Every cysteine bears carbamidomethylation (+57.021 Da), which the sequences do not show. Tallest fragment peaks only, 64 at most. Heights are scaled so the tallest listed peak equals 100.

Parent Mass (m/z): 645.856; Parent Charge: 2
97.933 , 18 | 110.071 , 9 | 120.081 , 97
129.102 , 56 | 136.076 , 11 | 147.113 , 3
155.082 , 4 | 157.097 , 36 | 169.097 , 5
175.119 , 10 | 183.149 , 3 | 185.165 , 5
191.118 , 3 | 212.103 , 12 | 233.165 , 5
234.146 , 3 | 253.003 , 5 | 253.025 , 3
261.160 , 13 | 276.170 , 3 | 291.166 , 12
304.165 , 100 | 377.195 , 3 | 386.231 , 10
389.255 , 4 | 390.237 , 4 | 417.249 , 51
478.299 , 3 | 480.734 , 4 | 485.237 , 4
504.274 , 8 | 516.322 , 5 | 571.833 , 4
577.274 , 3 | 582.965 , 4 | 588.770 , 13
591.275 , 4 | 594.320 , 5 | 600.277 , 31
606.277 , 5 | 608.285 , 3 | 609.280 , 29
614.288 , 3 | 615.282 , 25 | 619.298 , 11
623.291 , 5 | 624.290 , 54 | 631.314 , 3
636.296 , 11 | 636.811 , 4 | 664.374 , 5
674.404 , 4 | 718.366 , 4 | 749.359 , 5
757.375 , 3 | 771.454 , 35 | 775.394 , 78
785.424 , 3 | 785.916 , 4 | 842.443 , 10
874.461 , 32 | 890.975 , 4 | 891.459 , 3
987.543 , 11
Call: [Carbamyl]-LFLVGVDNVGSK, probability 90%
Molecular formula: C58H95N15O18; Calculated monoisotopic mass: 1289.6980 Da; Matched intensity: 58%; Bond coverage: 11 of 11; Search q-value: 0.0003; Protein: 60S acidic ribosomal protein P0 (NEMVEDRAFT_v1g237425, A7SQ36); Protein positions: 27-38; Organism: Nematostella vectensis; Observed mass: 1289.697 Da; Order not shown by the fragments: none
Peak assignments: 304.165 -> b(2) | 120.081 -> F immonium | 775.394 -> y(8) | 129.102 -> a(1) | 417.249 -> b(3) | 157.097 -> b(1) | 874.461 -> y(9) | 261.160 -> int(FL) | 291.166 -> y(3) | 987.543 -> y(10) | 619.298 -> y(6) | 504.274 -> y(5) | 233.165 -> int(FL-CO) | 516.322 -> b(4) | 718.366 -> y(7) | 389.255 -> a(3) | 390.237 -> y(4) | 147.113 -> y(1) | 276.170 -> a(2) | 757.375 -> y(8)-H2O | 234.146 -> y(2)

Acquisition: The sample was prepared from Nematostella vectensis. Proteins were cut into peptides with trypsin. Instrument used: Q Exactive. Fragmentation used: HCD.